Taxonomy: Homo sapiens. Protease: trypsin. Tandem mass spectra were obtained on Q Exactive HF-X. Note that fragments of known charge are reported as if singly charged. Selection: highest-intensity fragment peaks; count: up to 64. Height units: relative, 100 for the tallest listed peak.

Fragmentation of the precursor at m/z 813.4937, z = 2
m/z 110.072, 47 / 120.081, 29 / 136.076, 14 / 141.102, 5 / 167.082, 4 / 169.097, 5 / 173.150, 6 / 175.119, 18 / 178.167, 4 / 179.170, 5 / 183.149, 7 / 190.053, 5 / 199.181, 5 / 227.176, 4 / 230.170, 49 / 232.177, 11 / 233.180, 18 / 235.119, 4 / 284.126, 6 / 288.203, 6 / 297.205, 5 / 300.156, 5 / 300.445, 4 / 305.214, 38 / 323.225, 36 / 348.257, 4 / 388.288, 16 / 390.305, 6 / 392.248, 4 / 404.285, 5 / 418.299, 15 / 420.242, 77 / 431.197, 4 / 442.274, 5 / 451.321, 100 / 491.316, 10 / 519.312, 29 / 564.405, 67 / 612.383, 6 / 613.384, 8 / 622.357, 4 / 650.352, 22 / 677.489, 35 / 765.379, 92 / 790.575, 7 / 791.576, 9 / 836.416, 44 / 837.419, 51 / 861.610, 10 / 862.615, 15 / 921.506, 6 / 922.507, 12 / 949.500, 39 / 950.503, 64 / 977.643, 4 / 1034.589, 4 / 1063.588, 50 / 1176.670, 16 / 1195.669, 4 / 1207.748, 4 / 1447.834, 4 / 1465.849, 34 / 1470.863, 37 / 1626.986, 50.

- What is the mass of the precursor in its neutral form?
  First m/z − 1.00728, then × 2: 1624.973 Da.

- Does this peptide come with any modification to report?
  Affirmative: a TMTpro tag on the N-terminus and a TMTpro tag on K9.

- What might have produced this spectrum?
  [+304.2071]-DVMDALILK[+304.2071], probability 0.99

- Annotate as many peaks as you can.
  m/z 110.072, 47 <n/a> / 120.081, 29 <n/a> / 136.076, 14 <n/a> / 141.102, 5 <n/a> / 167.082, 4 <n/a> / 169.097, 5 <n/a> / 173.150, 6 <n/a> / 175.119, 18 <n/a> / 178.167, 4 <n/a> / 179.170, 5 <n/a> / 183.149, 7 <n/a> / 190.053, 5 <n/a> / 199.181, 5 <LI-CO internal> / 227.176, 4 <LI internal> / 230.170, 49 <n/a> / 232.177, 11 <n/a> / 233.180, 18 <n/a> / 235.119, 4 <n/a> / 284.126, 6 <n/a> / 288.203, 6 <n/a> / 297.205, 5 <n/a> / 300.156, 5 <DAL internal> / 300.445, 4 <n/a> / 305.214, 38 <whole tag> / 323.225, 36 <n/a> / 348.257, 4 <n/a> / 388.288, 16 <n/a> / 390.305, 6 <n/a> / 392.248, 4 <a1> / 404.285, 5 <n/a> / 418.299, 15 <n/a> / 420.242, 77 <b1> / 431.197, 4 <MDAL internal> / 442.274, 5 <n/a> / 451.321, 100 <y1> / 491.316, 10 <a2> / 519.312, 29 <b2> / 564.405, 67 <y2> / 612.383, 6 <n/a> / 613.384, 8 <n/a> / 622.357, 4 <a3> / 650.352, 22 <b3> / 677.489, 35 <y3> / 765.379, 92 <b4> / 790.575, 7 <y4> / 791.576, 9 <n/a> / 836.416, 44 <b5> / 837.419, 51 <n/a> / 861.610, 10 <y5> / 862.615, 15 <n/a> / 921.506, 6 <a6> / 922.507, 12 <n/a> / 949.500, 39 <b6> / 950.503, 64 <n/a> / 977.643, 4 <n/a> / 1034.589, 4 <n/a> / 1063.588, 50 <n/a> / 1176.670, 16 <n/a> / 1195.669, 4 <n/a> / 1207.748, 4 <n/a> / 1447.834, 4 <n/a> / 1465.849, 34 <n/a> / 1470.863, 37 <n/a> / 1626.986, 50 <n/a>.

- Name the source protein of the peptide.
  Leucine-rich repeat-containing protein 47 (LRRC47, Q8N1G4), residues 494 to 502.

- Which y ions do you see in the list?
  y1, y2, y3, y4 and y5.